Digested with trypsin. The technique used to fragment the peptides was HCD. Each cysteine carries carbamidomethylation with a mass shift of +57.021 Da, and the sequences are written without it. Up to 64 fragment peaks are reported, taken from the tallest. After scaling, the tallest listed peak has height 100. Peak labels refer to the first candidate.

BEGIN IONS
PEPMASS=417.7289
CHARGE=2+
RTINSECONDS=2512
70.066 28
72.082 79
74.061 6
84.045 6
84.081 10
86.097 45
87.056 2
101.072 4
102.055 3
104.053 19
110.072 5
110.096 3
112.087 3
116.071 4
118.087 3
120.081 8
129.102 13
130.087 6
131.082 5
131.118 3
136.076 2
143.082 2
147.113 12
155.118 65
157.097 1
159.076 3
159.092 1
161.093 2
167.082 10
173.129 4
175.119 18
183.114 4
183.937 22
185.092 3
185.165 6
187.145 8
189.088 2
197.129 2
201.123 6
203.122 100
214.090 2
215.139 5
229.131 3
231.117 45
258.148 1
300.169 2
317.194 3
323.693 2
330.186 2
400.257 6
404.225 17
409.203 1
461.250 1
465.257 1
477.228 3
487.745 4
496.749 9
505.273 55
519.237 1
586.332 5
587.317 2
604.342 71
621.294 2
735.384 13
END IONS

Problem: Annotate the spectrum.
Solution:
y1	175.12
y3	317.19
y4	404.23
y5	505.27
y6	604.34
y7	735.38
b2	231.12
b3	330.19
y2-NH3	229.13
y3-NH3	300.17
y6-H2O	586.33
y6-NH3	587.32
a2	203.12
int(SA-CO)	131.08
int(AA)	143.08
int(SA)	159.08
int(TS-CO)	161.09
int(VT-CO)	173.13
int(VT-H2O)	183.11
int(TS)	189.09
int(VT)	201.12
Imm-V	72.08
Imm-T	74.06
Imm-M	104.05
Imm-R-NH3	112.09

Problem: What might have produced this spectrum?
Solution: VMVTSAAR (confidence 99%)

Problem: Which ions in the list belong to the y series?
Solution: y1, y3, y4, y5, y6 and y7.

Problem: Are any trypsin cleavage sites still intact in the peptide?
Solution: No missed cleavages.